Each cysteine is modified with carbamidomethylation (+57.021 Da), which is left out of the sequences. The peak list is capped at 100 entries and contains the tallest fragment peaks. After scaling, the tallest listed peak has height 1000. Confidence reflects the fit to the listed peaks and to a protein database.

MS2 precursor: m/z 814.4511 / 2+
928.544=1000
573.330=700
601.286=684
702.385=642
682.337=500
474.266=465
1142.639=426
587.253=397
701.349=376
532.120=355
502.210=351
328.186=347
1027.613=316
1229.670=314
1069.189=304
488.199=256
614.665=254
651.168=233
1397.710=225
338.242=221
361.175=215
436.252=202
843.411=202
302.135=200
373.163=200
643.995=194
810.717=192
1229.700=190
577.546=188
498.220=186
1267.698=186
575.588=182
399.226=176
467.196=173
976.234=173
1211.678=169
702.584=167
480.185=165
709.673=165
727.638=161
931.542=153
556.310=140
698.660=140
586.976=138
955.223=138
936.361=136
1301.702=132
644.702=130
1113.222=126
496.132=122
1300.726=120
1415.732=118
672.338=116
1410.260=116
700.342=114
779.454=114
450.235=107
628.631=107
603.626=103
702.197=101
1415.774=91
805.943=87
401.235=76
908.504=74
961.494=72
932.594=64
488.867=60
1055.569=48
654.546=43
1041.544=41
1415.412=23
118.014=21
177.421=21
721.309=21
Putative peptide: VIDASDVILEVLDAR
Est. probability: 98%
Also possible: none
PTMs: none; Chemical formula: C71H122N18O25; Error: +2.9 ppm; Neutral mass: 1626.888 Da; Residues whose order the peaks leave open: V1-I2, D13-R15
Identified fragments:
m/z 302.135: int(SDV)
m/z 328.186: b3
m/z 399.226: b4
m/z 474.266: y4
m/z 556.310: y5-NH3
m/z 573.330: y5
m/z 601.286: b6
m/z 682.337: b7-H2O
m/z 700.342: b7
m/z 702.385: y6
m/z 805.943: prec-NH3 2+
m/z 908.504: b9-H2O
m/z 928.544: y8
m/z 1027.613: y9
m/z 1055.569: b10
m/z 1142.639: y10
m/z 1211.678: y11-H2O
m/z 1229.670: y11
m/z 1267.698: b12
m/z 1300.726: y12
m/z 1397.710: y13-H2O
m/z 1415.732: y13

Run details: The sample was taken from Nicotiana benthamiana. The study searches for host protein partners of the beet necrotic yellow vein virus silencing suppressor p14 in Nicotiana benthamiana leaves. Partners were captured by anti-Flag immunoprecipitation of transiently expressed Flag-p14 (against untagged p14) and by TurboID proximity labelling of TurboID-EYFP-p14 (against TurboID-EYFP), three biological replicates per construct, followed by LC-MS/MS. Proteolytic enzyme: trypsin.